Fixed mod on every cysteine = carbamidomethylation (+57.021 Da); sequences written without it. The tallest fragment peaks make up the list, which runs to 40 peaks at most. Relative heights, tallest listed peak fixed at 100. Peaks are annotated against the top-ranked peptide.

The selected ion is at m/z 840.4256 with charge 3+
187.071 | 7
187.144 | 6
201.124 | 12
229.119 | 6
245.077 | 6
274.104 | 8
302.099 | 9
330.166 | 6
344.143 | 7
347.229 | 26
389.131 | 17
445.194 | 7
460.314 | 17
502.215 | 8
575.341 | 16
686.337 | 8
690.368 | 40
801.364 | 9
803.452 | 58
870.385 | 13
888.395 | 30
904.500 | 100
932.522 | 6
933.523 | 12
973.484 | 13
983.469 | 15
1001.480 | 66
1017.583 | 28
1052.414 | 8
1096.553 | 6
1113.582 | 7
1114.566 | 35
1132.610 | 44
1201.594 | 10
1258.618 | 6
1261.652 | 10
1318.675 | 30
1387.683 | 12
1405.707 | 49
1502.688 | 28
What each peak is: y8 904.500, b9 1001.480, y7 803.452, y13 1405.707, y10 1132.610, y6 690.368, b10 1114.566, y12 1318.675, b8 888.395, y9 1017.583, b14 1502.688, y3 347.229, y4 460.314, int SGED 389.131, y5 575.341, b9-H2O 983.469, y18-NH3²⁺ 973.484, b8-H2O 870.385, int SL 201.124, y11 1261.652, b11 1201.594, b7 801.364, int GED 302.099, b6 686.337, int SGE 274.104, int DA 187.071, int EDSL 445.194, int LDD 344.143, b10-H2O 1096.553, int ED 245.077, b12 1258.618, int DLT 330.166, int DL 229.119
ID: IKDAEEDSLLSGEDLTLDDISLK
Probability correct: 0.99
Chemical formula: C107H179N25O44
Theoretical neutral mass: 2518.2538 Da
Bonds covered: 15 of 22
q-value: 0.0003
From protein: Nucleoporin NUP192 (NUP192, P47054)
Protein positions: 453-475
Species: Saccharomyces cerevisiae
Neutral mass: 2518.255 Da

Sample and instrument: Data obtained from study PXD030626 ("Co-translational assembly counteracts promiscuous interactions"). Taxonomy: Saccharomyces cerevisiae. The sample: material: affinity pull-down eluate. Digestion: trypsin. MS instrument: Orbitrap Fusion Lumos. Where isotope peaks gave a fragment's charge, it was converted to its singly charged m/z.